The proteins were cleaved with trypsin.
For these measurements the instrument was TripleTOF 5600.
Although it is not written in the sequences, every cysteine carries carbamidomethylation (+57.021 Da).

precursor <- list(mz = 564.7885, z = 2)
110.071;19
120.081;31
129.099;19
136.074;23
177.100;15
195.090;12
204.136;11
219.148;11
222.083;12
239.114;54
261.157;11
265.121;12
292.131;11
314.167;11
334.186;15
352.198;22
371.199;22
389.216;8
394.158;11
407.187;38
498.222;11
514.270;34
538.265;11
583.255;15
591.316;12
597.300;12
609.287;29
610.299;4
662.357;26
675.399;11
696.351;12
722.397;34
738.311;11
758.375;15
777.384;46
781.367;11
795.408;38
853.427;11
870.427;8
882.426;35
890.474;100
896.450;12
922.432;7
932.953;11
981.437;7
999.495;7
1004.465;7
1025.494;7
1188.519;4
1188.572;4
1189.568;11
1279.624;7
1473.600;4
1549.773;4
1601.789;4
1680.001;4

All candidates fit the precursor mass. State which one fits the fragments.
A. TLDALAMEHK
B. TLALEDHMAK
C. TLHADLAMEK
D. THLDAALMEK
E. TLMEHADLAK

D: THLDAALMEK.

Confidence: 99%
Fragment assignments:
Imm-H	110.071
b_2	239.114
b_3-H2O	334.186
b_3	352.198
y_9²⁺	514.270
b_5	538.265
y_5	591.316
b_6	609.287
y_6	662.357
b_7	722.397
y_7	777.384
b_8	853.427
y_8	890.474